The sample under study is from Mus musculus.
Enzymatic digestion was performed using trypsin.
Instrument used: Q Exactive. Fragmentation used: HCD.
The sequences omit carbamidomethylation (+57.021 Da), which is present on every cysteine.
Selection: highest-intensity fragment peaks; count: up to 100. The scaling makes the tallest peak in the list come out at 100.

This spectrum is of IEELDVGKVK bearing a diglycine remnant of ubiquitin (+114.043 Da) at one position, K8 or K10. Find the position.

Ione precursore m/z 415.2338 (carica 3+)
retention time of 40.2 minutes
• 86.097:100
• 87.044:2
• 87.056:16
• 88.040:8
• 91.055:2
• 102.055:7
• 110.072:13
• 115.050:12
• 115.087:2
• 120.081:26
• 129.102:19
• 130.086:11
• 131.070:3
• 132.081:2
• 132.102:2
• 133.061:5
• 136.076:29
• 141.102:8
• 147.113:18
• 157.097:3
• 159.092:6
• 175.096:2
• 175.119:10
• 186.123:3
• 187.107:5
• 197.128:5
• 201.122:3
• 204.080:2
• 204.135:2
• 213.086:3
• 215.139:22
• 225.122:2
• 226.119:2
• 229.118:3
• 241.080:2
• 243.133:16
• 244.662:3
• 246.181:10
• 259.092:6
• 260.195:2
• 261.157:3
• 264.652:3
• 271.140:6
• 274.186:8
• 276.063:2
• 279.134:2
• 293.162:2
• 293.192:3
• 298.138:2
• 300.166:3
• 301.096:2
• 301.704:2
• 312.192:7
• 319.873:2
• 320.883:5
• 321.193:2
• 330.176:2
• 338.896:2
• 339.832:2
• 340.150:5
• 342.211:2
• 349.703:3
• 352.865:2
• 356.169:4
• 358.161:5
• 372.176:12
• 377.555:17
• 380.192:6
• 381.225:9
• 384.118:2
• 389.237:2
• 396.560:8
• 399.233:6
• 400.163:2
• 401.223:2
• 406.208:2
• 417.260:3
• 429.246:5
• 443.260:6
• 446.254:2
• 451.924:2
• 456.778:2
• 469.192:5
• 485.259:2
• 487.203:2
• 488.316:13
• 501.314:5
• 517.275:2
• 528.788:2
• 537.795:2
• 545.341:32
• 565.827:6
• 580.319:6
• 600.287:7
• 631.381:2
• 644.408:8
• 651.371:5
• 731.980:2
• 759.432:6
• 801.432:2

The peptide is IEELDVGK[GG]VK, with the modification on K8. What is seen for y1 at 147.113 and y2 at 246.181 fits K8 and does not fit K10.

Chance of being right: 99%
Assignments: imm(L/I) = 86.097, imm(D) = 88.040, imm(E) = 102.055, y1-H2O = 129.102, y1-NH3 = 130.086, y1 = 147.113, a2 = 215.139, b2-H2O = 225.122, b2 = 243.133, y3(2+) = 244.662, y2 = 246.181, int(ELD-H2O) = 340.150, int(ELD) = 358.161, b3 = 372.176, int(VGK[GG]) = 399.233, b4 = 485.259, int(EELD) = 487.203, y3 = 488.316, y4 = 545.341, b5 = 600.287, y5 = 644.408, y6 = 759.432